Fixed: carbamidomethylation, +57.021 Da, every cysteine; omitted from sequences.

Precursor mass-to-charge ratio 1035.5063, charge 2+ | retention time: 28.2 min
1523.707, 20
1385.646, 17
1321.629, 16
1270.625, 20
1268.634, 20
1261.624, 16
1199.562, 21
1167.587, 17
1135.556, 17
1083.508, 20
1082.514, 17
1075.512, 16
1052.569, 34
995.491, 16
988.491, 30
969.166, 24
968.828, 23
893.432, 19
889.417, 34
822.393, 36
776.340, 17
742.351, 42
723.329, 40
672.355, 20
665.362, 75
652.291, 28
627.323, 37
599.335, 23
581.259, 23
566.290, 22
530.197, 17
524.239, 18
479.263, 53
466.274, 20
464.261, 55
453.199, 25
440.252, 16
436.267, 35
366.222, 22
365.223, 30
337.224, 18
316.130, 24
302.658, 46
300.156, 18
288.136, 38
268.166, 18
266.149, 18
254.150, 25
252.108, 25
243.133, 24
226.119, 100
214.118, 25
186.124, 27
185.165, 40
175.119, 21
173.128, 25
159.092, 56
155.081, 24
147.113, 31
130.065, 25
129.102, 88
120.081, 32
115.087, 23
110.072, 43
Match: LVGGHYDFVSGKFDTWEL (confidence 90%)
Modifications: none
Formula: C98H136N22O28
Calculated mass: 2068.9894 Da
Precursor error: +4.2 ppm
Explained intensity: 29%
Backbone bonds with an ion: 6 of 17
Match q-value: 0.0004
Source protein: Carbonic anhydrase (LOC100834303, A0A0Q3GCH7)
Position in protein: 259-276
Protein's organism: Brachypodium distachyon
Order not shown by the fragments: L1-H5, G11-L18
Ion assignments: Imm-H at 110.072 | Imm-F at 120.081 | Imm-W at 159.092 | a2 at 185.165 | internal-VGG at 214.118 | y2-18 at 243.133 | internal-GGH at 252.108 | a5 at 436.267 | b5 at 464.261 | b6 at 627.323 | b7 at 742.351 | b8 at 889.417 | b9 at 988.491 | y8 at 995.491 | b10 at 1075.512 | y9 at 1082.514 | y9 iso1 at 1083.508

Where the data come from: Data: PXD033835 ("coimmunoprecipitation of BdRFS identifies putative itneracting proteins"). Origin (species): Brachypodium distachyon. The sample: material: leaf; health: healthy; extract: co-immunoprecipitation eluate, in-gel trypsin digest. Digest: trypsin. The instrument was Q Exactive HF, and the fragmentation method was HCD.